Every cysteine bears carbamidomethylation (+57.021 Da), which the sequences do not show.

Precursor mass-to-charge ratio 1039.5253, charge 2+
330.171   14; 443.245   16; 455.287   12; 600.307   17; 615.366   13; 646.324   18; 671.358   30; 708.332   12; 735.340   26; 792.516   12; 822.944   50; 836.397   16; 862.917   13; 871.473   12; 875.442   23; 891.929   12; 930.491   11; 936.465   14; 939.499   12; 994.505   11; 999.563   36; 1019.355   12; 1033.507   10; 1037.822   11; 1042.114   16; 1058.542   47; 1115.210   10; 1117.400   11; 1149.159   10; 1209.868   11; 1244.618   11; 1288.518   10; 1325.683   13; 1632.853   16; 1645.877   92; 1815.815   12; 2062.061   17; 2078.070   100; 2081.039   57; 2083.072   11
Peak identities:
ion	m/z
y8	930.491
y10	1058.542
y11	1244.618
b3	330.171
b4	443.245
b6	671.358
Top hit: VTEILDYWGANSGPLTWR
Estimated confidence: 90%
Molecular formula: C96H140N24O28; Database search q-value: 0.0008; Source protein: Conserved oligomeric Golgi complex subunit 4 (Cog4, Q8R1U1); Position in protein: 742-759; Precursor neutral mass: 2077.036 Da; Order not shown by the fragments: V1-E3, L5-D6, G9-A10, N11-R18

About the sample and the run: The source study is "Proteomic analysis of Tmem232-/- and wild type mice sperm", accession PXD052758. Sample from Mus musculus. Experimental condition: material: sperm from caudal epididymis; time: 8 weeks old; multiplexed genotypes: Tmem232 knockout and wild type. The peptides come from proteins digested with trypsin. The instrument used was timsTOF Pro. Charge deconvolution was applied to those fragments whose charge was readable.